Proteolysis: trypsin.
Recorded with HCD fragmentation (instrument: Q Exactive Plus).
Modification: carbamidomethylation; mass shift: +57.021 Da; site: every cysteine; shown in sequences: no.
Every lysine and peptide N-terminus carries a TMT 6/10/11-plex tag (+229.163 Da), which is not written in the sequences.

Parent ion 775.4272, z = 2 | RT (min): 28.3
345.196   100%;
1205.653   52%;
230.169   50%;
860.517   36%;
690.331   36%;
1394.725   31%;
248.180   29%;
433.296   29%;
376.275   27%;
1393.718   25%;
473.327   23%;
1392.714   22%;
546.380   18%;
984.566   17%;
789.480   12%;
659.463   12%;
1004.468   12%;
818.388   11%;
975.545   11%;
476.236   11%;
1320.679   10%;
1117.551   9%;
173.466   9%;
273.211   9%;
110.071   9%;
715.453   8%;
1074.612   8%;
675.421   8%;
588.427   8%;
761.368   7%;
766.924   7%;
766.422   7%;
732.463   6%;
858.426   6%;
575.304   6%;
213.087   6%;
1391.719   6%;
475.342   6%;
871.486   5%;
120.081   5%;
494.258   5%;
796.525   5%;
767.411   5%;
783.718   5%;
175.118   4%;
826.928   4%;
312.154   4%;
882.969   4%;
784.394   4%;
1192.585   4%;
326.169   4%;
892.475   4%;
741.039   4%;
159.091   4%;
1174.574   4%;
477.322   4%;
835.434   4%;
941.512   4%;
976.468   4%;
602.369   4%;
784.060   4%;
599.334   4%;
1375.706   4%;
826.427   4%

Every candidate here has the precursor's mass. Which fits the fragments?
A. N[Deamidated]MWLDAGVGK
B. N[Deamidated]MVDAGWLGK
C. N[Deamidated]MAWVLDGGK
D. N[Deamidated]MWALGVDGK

Chosen: B (N[Deamidated]MVDAGWLGK). Matched fragment ions of the b and y series: 8 for A, 18 for B, 8 for C and 8 for D.

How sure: 99%
What each peak is:
  345.196 b1
  1205.653 y9
  230.169 cleaved tag
  860.517 y6
  690.331 b4
  433.296 y2
  376.275 y1
  546.380 y3
  789.480 y5
  1004.468 b7
  818.388 b6
  975.545 y7
  476.236 b2
  1117.551 b8
  1074.612 y8
  761.368 b5
  766.924 prec-H2O++ iso1
  766.422 prec-H2O++
  732.463 y4
  575.304 b3
  159.091 immonium W
  1174.574 b9
  976.468 a7